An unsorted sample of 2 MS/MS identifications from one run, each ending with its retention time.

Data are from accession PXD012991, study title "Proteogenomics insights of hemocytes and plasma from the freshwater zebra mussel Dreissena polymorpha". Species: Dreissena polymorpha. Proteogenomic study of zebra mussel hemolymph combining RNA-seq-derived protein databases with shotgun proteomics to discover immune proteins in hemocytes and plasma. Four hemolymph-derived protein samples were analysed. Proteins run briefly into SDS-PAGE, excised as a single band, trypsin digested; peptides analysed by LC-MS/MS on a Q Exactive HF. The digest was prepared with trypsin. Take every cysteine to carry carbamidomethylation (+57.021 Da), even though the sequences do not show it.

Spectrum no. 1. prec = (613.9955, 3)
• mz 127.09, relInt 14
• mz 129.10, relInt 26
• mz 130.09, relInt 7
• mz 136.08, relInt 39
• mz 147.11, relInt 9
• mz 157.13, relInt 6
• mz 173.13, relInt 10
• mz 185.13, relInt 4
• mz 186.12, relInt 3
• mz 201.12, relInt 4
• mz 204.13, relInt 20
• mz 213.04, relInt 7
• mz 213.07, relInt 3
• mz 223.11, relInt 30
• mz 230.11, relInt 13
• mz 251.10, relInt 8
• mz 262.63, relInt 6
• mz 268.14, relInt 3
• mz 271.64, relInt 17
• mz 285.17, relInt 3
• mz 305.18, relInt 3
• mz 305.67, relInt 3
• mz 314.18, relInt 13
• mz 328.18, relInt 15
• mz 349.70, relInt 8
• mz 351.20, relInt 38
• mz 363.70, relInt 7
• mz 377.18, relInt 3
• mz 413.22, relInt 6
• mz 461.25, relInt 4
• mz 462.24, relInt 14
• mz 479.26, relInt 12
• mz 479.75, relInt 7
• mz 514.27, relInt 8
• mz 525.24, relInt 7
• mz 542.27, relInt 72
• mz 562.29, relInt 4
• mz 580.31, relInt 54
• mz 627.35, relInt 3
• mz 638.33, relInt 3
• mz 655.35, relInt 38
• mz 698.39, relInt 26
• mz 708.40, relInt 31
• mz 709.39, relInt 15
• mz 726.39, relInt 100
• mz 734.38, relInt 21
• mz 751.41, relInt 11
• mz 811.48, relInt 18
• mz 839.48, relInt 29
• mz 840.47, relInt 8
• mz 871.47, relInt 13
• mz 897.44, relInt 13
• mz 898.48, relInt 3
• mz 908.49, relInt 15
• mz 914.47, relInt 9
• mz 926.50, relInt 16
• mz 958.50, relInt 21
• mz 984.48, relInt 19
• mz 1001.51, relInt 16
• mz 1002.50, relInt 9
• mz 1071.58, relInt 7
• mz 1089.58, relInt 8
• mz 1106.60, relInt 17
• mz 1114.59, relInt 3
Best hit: QRQEIALSYK(+43.01)TQFGK (0.90)
Matched peaks:
129.10  y1-H2O
130.09  y1-NH3
136.08  imm Y
147.11  y1
157.13  internal-IA-CO
173.13  internal-LS-CO
185.13  internal-IA
186.12  y2-H2O
201.12  internal-LS
204.13  y2
223.11  internal-SY-CO
230.11  internal-TQ
251.10  internal-SY
262.63  b4-H2O²⁺
268.14  b2-NH3
271.64  b4²⁺
285.17  b2
328.18  b5²⁺
351.20  y3
363.70  b6²⁺
377.18  internal-TQF
413.22  b3
461.25  y4-H2O
462.24  y4-NH3
479.26  y4
514.27  a4
525.24  b4-NH3
542.27  b4
562.29  y5-H2O
580.31  y5
638.33  b5-NH3
655.35  b5
698.39  a6
726.39  b6
734.38  y6-NH3
751.41  y6
811.48  a7
839.48  b7
897.44  y7-NH3
908.49  b8-H2O
914.47  y7
926.50  b8
984.48  y8-NH3
1001.51  y8
1071.58  b9-H2O
1089.58  b9
1114.59  y9
Eluted at 49.5 min

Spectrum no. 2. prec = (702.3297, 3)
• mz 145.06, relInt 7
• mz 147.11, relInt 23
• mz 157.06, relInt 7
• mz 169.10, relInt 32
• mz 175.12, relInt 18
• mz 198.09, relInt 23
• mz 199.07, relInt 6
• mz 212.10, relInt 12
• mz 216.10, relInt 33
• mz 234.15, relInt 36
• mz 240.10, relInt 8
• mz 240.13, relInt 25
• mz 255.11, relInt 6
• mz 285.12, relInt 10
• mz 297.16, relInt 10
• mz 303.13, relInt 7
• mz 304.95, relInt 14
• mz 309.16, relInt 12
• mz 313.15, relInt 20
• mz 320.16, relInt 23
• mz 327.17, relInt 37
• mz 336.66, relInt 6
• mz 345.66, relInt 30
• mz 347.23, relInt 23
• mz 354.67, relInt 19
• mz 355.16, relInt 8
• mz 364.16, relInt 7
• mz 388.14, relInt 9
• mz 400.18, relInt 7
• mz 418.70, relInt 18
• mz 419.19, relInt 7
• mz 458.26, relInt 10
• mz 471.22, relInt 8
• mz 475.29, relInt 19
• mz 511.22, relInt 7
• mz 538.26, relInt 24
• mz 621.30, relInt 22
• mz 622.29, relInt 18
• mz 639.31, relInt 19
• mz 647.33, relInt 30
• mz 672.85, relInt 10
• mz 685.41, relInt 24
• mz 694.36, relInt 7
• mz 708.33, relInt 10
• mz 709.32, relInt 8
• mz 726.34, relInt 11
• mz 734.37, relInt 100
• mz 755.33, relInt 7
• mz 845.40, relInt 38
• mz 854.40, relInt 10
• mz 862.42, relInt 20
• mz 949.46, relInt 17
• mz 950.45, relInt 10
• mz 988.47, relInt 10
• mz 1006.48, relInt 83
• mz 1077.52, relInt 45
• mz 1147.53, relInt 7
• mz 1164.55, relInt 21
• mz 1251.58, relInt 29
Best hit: PAASPNTSQSSAGSQSGDQLSK (0.99)
Matched peaks:
145.06  internal-GS
147.11  y1
169.10  b2
198.09  internal-NT-H2O
212.10  internal-PN
216.10  internal-NT
234.15  y2
240.13  b3
285.12  internal-NTS-H2O
303.13  internal-NTS
309.16  b4-H2O
313.15  internal-PNT
327.17  b4
347.23  y3
388.14  internal-QSGD
400.18  internal-SPNT
458.26  y4-NH3
475.29  y4
538.26  b6
621.30  b7-H2O
639.31  b7
647.33  y6
708.33  b8-H2O
709.32  b8-NH3
726.34  b8
734.37  y7
845.40  y8-NH3
854.40  b9
862.42  y8
949.46  y9
988.47  y10-H2O
1006.48  y10
1077.52  y11
1147.53  y12-NH3
1164.55  y12
1251.58  y13
Eluted at 22.9 min